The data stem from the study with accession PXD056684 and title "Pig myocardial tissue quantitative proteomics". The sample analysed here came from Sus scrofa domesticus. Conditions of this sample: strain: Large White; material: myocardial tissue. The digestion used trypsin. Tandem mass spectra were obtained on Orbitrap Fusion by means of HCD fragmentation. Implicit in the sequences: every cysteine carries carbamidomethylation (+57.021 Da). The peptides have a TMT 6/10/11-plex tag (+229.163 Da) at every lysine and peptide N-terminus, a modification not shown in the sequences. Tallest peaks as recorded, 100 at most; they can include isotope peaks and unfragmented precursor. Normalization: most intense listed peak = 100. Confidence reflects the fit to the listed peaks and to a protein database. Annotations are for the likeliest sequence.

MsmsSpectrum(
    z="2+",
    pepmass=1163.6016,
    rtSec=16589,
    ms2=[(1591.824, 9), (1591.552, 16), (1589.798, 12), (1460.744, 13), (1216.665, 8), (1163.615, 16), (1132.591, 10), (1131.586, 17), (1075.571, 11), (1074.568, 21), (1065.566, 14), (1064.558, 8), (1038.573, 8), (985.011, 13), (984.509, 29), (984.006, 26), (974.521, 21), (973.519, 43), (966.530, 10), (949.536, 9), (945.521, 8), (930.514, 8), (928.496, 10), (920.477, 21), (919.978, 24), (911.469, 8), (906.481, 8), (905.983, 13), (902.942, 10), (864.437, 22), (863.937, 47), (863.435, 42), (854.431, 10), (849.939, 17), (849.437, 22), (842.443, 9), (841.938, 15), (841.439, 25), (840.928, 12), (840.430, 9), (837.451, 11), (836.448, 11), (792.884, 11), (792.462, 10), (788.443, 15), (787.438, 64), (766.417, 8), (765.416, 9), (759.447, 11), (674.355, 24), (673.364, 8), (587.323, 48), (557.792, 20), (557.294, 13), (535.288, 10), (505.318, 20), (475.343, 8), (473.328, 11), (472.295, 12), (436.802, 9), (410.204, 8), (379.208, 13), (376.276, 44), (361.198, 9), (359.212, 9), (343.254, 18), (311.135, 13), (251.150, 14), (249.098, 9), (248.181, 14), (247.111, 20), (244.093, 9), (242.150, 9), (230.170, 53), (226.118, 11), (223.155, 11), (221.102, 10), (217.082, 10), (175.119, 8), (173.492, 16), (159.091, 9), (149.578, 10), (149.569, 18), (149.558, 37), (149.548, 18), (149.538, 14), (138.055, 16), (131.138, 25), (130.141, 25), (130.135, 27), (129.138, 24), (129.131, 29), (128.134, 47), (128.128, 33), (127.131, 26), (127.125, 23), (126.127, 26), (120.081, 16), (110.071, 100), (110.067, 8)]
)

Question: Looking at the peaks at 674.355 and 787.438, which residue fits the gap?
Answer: The gap is 113.083, which matches leucine or isoleucine (L/I), residue mass 113.084.

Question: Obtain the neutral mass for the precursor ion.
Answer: 2325.189 Da, which is the difference m/z − 1.00728 multiplied by 2.

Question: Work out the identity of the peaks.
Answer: 110.071 [H immonium] | 126.127 [reporter ion] | 127.125 [reporter ion] | 127.131 [reporter ion] | 128.128 [reporter ion] | 128.134 [reporter ion] | 129.131 [reporter ion] | 129.138 [reporter ion] | 130.135 [reporter ion] | 130.141 [reporter ion] | 131.138 [reporter ion] | 159.091 [W immonium] | 230.170 [whole tag] | 247.111 [y2] | 343.254 [b1] | 379.208 [int. QHI] | 472.295 [b2] | 587.323 [b3] | 674.355 [b4] | 759.447 [a5] | 787.438 [b5] | 788.443 [b5 isotope] | 854.431 [b13-H2O++] | 863.435 [b13++] | 863.937 [b13++ isotope] | 864.437 [b13++ 2nd isotope] | 911.469 [b14-NH3++] | 919.978 [b14++] | 920.477 [b14++ isotope] | 945.521 [a6] | 973.519 [b6] | 974.521 [b6 isotope] | 984.006 [b15++] | 984.509 [b15++ isotope] | 985.011 [b15++ 2nd isotope] | 1074.568 [b7] | 1075.571 [b7 isotope] | 1131.586 [b8] | 1132.591 [b8 isotope] | 1460.744 [b11]

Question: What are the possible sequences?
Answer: LEDSLWTGLTDQHIQIPM (prob. 0.99)

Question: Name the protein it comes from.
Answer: Acetyl-CoA acyltransferase 2 (ACAA2, A0A8D0NUH5), residues 144 to 161.

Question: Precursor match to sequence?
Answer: The theoretical value, m/z 1163.6012, yields a relative error of +0.4 ppm.

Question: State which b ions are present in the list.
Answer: b1, b2, b3, b4, b5, b6, b7, b8, b11, b13, b14 and b15.